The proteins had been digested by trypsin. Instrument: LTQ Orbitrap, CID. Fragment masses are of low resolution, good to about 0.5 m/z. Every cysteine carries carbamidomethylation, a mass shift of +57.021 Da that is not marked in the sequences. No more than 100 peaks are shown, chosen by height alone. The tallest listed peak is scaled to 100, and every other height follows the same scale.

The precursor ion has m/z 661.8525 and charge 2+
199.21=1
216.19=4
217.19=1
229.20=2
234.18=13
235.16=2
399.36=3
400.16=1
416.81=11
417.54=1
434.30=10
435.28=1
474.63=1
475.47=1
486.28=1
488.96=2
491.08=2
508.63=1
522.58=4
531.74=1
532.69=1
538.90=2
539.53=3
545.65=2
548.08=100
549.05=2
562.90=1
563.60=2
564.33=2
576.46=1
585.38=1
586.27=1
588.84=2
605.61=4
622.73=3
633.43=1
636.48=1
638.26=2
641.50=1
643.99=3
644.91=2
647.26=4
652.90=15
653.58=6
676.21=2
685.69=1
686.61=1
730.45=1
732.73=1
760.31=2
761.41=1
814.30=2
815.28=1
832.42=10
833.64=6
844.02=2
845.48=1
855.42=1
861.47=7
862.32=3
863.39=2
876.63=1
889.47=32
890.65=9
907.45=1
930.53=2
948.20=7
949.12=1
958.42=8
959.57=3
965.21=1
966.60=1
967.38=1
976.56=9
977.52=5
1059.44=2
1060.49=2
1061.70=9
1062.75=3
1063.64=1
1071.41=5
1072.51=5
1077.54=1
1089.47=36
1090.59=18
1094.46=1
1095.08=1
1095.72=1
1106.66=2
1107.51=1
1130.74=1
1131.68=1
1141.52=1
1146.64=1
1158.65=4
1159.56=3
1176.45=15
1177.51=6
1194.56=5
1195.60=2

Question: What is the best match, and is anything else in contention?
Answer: LDFDRLESISK, probability 0.99

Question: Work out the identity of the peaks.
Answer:
| m/z | ion |
|---|---|
| 216.19 | y2-18 |
| 234.18 | y2 |
| 416.81 | y7^2 |
| 434.30 | y4 |
| 435.28 | y4 M+1 |
| 491.08 | b4 |
| 548.08 | y9^2 |
| 647.26 | b5 |
| 652.90 | parent-18^2 |
| 760.31 | b6 |
| 761.41 | b6 M+1 |
| 832.42 | y7 |
| 861.47 | a7 |
| 889.47 | b7 |
| 890.65 | b7 M+1 |
| 958.42 | b8-18 |
| 976.56 | b8 |
| 977.52 | b8 M+1 |
| 1061.70 | a9 |
| 1071.41 | b9-18 |
| 1072.51 | b9-17 |
| 1089.47 | b9 |
| 1090.59 | b9 M+1 |
| 1158.65 | b10-18 |
| 1176.45 | b10 |
| 1177.51 | b10 M+1 |